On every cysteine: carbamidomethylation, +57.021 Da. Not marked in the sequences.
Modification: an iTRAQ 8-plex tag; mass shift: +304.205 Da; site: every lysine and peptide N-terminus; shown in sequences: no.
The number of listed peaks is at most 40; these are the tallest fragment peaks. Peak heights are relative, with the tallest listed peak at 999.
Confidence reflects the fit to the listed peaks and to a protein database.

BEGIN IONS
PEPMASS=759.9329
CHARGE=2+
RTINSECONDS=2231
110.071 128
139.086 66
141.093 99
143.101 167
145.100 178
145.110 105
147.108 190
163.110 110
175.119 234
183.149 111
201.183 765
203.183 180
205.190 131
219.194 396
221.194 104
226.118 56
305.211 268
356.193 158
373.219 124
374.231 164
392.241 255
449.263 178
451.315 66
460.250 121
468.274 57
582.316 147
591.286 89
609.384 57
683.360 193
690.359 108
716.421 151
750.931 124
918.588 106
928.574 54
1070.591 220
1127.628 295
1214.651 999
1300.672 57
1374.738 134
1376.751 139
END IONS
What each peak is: y1 +R = 175.119; y3 +PT = 373.219; y4 +S = 460.250; y5 +M = 591.286; y6 +V = 690.359; y10 = 1070.591; y11 +G = 1127.628; b1 +S = 392.241; b2 +G = 449.263; b5 +PGL = 716.421; b7 +LV = 928.574; y3-NH3 = 356.193; precursor-H2O 2+ = 750.931; cleaved tag = 305.211
Candidate: SGPGLLVMSPTR
Certainty: very strong, 99%
Calculated mass: 1517.8543 Da | Explained intensity: 33% | Backbone bonds with an ion: 8 of 11 | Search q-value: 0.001 | Measured neutral mass: 1517.851 Da | Residues whose order the peaks leave open: P3-L5, P10-T11

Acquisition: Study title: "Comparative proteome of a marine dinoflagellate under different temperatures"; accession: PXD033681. Organism: Prorocentrum donghaiense. Conditions of this sample: material: cells; medium: K medium in filtered seawater (30 psu); itraq mix: 19, 22, 25 and 28 °C, two biological replicates each. Digested with trypsin. Fragmentation by HCD; spectra measured on Q Exactive.